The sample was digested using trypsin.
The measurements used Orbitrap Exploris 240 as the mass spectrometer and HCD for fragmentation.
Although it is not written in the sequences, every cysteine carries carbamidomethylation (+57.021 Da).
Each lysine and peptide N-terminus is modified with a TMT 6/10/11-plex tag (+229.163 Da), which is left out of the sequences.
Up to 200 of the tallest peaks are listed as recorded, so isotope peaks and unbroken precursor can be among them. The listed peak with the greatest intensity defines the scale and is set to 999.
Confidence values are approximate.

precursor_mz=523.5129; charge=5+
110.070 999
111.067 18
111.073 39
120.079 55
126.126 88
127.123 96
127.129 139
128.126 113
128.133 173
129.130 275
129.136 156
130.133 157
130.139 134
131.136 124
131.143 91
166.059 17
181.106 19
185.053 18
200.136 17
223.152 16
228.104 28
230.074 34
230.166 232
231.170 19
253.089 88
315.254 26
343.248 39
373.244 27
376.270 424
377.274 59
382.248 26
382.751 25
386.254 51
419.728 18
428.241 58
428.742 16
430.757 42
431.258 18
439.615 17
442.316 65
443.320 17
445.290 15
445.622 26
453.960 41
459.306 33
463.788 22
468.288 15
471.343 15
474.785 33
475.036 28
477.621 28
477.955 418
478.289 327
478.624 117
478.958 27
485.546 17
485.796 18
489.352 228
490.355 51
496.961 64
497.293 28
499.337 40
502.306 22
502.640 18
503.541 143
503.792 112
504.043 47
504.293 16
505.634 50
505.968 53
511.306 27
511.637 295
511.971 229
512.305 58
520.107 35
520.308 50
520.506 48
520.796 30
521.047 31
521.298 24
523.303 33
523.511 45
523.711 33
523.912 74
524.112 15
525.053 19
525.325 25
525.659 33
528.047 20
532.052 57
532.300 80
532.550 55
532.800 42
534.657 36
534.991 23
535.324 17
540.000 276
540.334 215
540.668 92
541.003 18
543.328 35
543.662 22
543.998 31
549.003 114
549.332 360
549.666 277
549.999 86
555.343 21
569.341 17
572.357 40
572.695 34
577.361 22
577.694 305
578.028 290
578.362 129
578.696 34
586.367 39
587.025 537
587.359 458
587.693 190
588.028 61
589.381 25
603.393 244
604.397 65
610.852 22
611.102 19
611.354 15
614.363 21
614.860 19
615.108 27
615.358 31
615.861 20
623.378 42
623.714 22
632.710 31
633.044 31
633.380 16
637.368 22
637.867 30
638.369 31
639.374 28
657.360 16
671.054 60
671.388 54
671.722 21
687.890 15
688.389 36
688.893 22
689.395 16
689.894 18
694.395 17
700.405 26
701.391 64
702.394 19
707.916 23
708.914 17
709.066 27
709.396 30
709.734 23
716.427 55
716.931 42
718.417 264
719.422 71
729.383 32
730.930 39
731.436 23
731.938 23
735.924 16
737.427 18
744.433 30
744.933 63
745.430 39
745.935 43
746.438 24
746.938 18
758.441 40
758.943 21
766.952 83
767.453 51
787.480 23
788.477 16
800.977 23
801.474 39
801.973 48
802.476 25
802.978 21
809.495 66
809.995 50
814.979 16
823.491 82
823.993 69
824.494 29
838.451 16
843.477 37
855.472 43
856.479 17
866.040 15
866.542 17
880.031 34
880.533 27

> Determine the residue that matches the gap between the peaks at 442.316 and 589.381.
Taking the difference yields 147.065, in agreement with phenylalanine (F), residue mass 147.068.

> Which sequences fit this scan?
- LVFRDVKDTILHDNLK [0.99]

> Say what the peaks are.
- y1, 376.270
- y2, 489.352
- y3, 603.393
- y4, 718.417
- y5, 855.472
- y5++, 428.241
- b1, 343.248
- b2, 442.316
- b3, 589.381
- b4++, 373.244
- b5++, 430.757
- b7+++, 439.615
- b8++, 716.427
- b8+++, 477.955
- b9++, 766.952
- b9+++, 511.637
- b10++, 823.491
- b10+++, 549.332
- b11++, 880.031
- b11+++, 587.025
- b12+++, 632.710
- b13+++, 671.054
- b14+++, 709.066
- y2-H2O, 471.343
- y3-NH3, 586.367
- y4-H2O, 700.405
- y4-NH3, 701.391
- y5-NH3, 838.451
- y5-NH3++, 419.728
- b5-NH3, 843.477
- b8-NH3++, 707.916
- b9-NH3++, 758.441
- b10-NH3++, 814.979
- a1, 315.254
- precursor-NH3^5, 520.107
- precursor^5, 523.511
- internal-DN, 230.074
- internal-HD, 253.089
- Imm-H, 110.070
- Imm-F, 120.079
- intact tag, 230.166
- reporter ion, 126.126
- reporter ion, 127.123
- reporter ion, 127.129
- reporter ion, 128.126
- reporter ion, 128.133
- reporter ion, 129.130
- reporter ion, 129.136
- reporter ion, 130.133
- reporter ion, 130.139
- reporter ion, 131.136
- reporter ion, 131.143
- Imm-H isotope, 111.073
- intact tag isotope, 231.170
- y1 isotope, 377.274
- y5++ isotope, 428.742
- b5++ isotope, 431.258
- b2 isotope, 443.320
- b8+++ isotope, 478.289
- b8+++ 2nd isotope, 478.624
- b8+++ 3rd isotope, 478.958
- y2 isotope, 490.355
- b9+++ isotope, 511.971
- b9+++ 2nd isotope, 512.305
- precursor-NH3^5 isotope, 520.308
- precursor-NH3^5 2nd isotope, 520.506
- precursor^5 isotope, 523.711
- precursor^5 2nd isotope, 523.912
- precursor^5 3rd isotope, 524.112
- b10+++ isotope, 549.666
- b10+++ 2nd isotope, 549.999
- b11+++ isotope, 587.359
- b11+++ 2nd isotope, 587.693
- b11+++ 3rd isotope, 588.028
- y3 isotope, 604.397
- b12+++ isotope, 633.044
- b12+++ 2nd isotope, 633.380
- b13+++ isotope, 671.388
- b13+++ 2nd isotope, 671.722
- y4-NH3 isotope, 702.394
- b14+++ isotope, 709.396
- b14+++ 2nd isotope, 709.734
- b8++ isotope, 716.931
- y4 isotope, 719.422
- b9-NH3++ isotope, 758.943
- b9++ isotope, 767.453
- b10++ isotope, 823.993
- b10++ 2nd isotope, 824.494
- y5 isotope, 856.479
- b11++ isotope, 880.533